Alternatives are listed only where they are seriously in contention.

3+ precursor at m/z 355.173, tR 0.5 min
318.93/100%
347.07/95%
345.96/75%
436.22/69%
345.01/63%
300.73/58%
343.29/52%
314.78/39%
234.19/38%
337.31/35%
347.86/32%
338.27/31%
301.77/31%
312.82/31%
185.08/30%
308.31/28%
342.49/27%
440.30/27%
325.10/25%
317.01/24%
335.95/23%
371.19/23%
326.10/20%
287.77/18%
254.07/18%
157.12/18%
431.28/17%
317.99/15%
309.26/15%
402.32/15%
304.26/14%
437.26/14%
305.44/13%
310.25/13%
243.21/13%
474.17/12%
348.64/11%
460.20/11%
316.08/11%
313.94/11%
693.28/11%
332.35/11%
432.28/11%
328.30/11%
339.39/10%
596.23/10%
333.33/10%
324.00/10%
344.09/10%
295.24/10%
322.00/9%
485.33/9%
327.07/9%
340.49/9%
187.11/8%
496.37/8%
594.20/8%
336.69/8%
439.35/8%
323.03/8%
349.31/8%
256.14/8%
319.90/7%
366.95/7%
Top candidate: ALSVPC[Carbamidomethyl]SDSK (confidence 99%)
Elemental formula: C43H74N12O17S
Calculated mass: 1062.5016 Da
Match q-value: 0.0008
Observed mass: 1062.497 Da
Peaks accounted for: 157.12 a2; 185.08 b2; 234.19 y2; 314.78 b6++; 347.07 y6++; 371.19 b4; 436.22 y4; 437.26 y4 isotope; 440.30 y8++; 596.23 y5; 693.28 y6

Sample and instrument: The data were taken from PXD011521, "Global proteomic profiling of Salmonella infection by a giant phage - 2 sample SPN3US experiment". For digestion, trypsin was used. MS used: LTQ Orbitrap Velos. Fragment m/z values are accurate only to about 0.5.